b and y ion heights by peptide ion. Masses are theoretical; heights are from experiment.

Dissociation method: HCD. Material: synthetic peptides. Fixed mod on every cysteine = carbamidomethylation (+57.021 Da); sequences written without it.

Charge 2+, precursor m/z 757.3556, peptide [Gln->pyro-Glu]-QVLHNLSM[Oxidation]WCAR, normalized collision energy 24
-----
175.119 : 13 "y1",
246.156 : 7 "y2",
406.187 : 13 "y3",
461.251 : 66 "b4",
575.294 : 54 "b5",
592.266 : 16 "y4",
595.763 : 100 "y9(2+)",
634.781 : 2 "b10(2+)",
652.305 : 30 "y10(2+)",
688.378 : 48 "b6",
739.301 : 12 "y5",
775.410 : 9 "b7",
826.333 : 55 "y6",
922.445 : 7 "b8",
939.418 : 29 "y7",
1053.460 : 60 "y8",
1108.524 : 6 "b9",
1190.519 : 5 "y9",
1268.555 : 3 "b10",
1339.592 : 4 "b11"
-----

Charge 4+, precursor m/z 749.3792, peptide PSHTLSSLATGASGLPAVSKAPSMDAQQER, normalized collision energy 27
-----
175.119 : 2 "y1",
212.103 : 1 "b4(2+)",
412.219 : 2 "b8(2+)",
423.199 : 2 "b4",
432.220 : 2 "y3",
447.738 : 4 "b9(2+)",
498.261 : 2 "b10(2+)",
526.772 : 8 "b11(2+)",
531.238 : 2 "y9(2+)",
538.935 : 25 "y15(3+)",
560.279 : 3 "y4",
562.291 : 6 "b12(2+)",
605.807 : 4 "b13(2+)",
623.315 : 2 "b6",
631.316 : 8 "y5",
634.318 : 8 "b14(2+)",
674.320 : 5 "y12(2+)",
690.859 : 4 "b15(2+)",
710.347 : 3 "b7",
723.854 : 4 "y13(2+)",
746.343 : 2 "y6",
759.372 : 4 "y14(2+)",
807.899 : 100 "y15(2+)",
823.431 : 6 "b8",
824.439 : 3 "b18(2+)",
864.441 : 4 "y16(2+)",
892.952 : 15 "y17(2+)",
894.468 : 14 "b9",
936.468 : 21 "y18(2+)",
937.475 : 10 "y28(3+)",
964.415 : 1 "y8",
967.521 : 1 "b21(2+)",
971.986 : 7 "y19(2+)",
995.516 : 4 "b10",
1000.497 : 12 "y20(2+)",
1051.021 : 6 "y21(2+)",
1052.537 : 4 "b11",
1061.468 : 31 "y9",
1086.539 : 1 "y22(2+)",
1123.574 : 2 "b12",
1132.505 : 15 "y10",
1260.600 : 2 "y11",
1267.628 : 4 "b14",
1347.632 : 5 "y12",
1380.712 : 5 "b15",
1614.790 : 2 "y15"
-----

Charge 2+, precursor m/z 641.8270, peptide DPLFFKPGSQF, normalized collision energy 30
-----
166.086 : 8 "y1",
213.087 : 51 "b2",
294.145 : 3 "y2",
326.171 : 81 "b3",
473.239 : 29 "b4",
535.251 : 100 "y5",
584.313 : 4 "y10(2+)",
620.308 : 8 "b5",
663.346 : 46 "y6",
810.414 : 63 "y7",
957.483 : 51 "y8",
1070.567 : 15 "y9",
1117.568 : 3 "b10"
-----

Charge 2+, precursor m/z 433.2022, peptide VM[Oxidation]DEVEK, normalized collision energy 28
-----
147.113 : 26 "y1",
247.111 : 21 "b2",
276.155 : 13 "y2",
362.138 : 3 "b3",
375.224 : 9 "y3",
383.668 : 10 "y6(2+)",
491.181 : 13 "b4",
504.266 : 8 "y4",
590.249 : 3 "b5",
619.293 : 80 "y5",
766.329 : 100 "y6"
-----

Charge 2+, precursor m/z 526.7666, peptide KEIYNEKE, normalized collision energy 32
-----
148.060 : 41 "y1",
258.145 : 41 "b2",
276.155 : 63 "y2",
371.229 : 48 "b3",
519.241 : 30 "y4",
682.304 : 63 "y5",
777.378 : 81 "b6",
795.388 : 100 "y6",
924.431 : 100 "y7"
-----

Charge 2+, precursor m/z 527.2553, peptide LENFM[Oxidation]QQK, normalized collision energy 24
-----
147.113 : 7 "y1",
243.134 : 56 "b2",
275.171 : 3 "y2",
349.171 : 1 "y5(2+)",
357.177 : 9 "b3",
403.230 : 6 "y3",
406.192 : 14 "y6(2+)",
470.713 : 7 "y7(2+)",
504.245 : 2 "b4",
550.265 : 14 "y4",
651.281 : 2 "b5",
697.334 : 16 "y5",
779.339 : 1 "b6",
811.377 : 100 "y6",
907.398 : 3 "b7",
940.419 : 20 "y7"
-----

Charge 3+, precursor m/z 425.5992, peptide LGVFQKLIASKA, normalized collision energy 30
-----
171.113 : 38 "b2",
218.150 : 45 "y2",
245.155 : 2 "y5(2+)",
270.181 : 15 "b3",
305.182 : 43 "y3",
365.745 : 5 "y7(2+)",
376.219 : 74 "y4",
393.747 : 2 "b7(2+)",
417.250 : 5 "b4",
429.774 : 10 "y8(2+)",
489.303 : 48 "y5",
503.308 : 84 "y9(2+)",
545.308 : 7 "b5",
552.842 : 21 "y10(2+)",
581.353 : 100 "y11(2+)",
602.387 : 33 "y6",
673.403 : 29 "b6",
730.482 : 41 "y7",
786.487 : 28 "b7",
858.541 : 20 "y8",
1005.609 : 14 "y9"
-----

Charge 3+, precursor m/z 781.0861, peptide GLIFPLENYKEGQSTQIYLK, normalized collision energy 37
-----
147.113 : 49 "y1",
171.113 : 54 "b2",
260.197 : 45 "y2",
284.197 : 100 "b3",
423.260 : 67 "y3",
431.265 : 3 "b4",
536.344 : 23 "y4",
647.854 : 7 "y11(2+)",
664.403 : 10 "y5",
729.385 : 8 "y12(2+)",
745.388 : 19 "b13(2+)",
765.451 : 9 "y6",
786.407 : 7 "y13(2+)",
788.904 : 2 "b14(2+)",
850.928 : 14 "y14(2+)",
852.483 : 25 "y7",
907.470 : 15 "y15(2+)",
955.997 : 29 "y16(2+)",
980.541 : 3 "y8",
1029.531 : 9 "y17(2+)",
1037.563 : 40 "y9",
1166.605 : 34 "y10",
1294.700 : 26 "y11",
1457.763 : 7 "y12",
1489.769 : 3 "b13",
1571.806 : 5 "y13",
1700.849 : 4 "y14",
1813.933 : 2 "y15"
-----

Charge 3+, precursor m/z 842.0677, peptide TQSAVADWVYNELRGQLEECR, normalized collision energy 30
-----
175.119 : 4 "y1",
230.114 : 43 "b2",
317.146 : 11 "b3",
335.150 : 12 "y2",
388.183 : 6 "b4",
464.192 : 4 "y3",
487.251 : 1 "b5",
580.796 : 5 "y9(2+)",
702.338 : 4 "y11(2+)",
783.870 : 12 "y12(2+)",
833.404 : 15 "y13(2+)",
891.399 : 6 "y7",
926.444 : 48 "y14(2+)",
983.957 : 32 "y15(2+)",
1019.476 : 79 "y16(2+)",
1069.010 : 42 "y17(2+)",
1104.529 : 24 "y18(2+)",
1148.045 : 100 "y19(2+)"
-----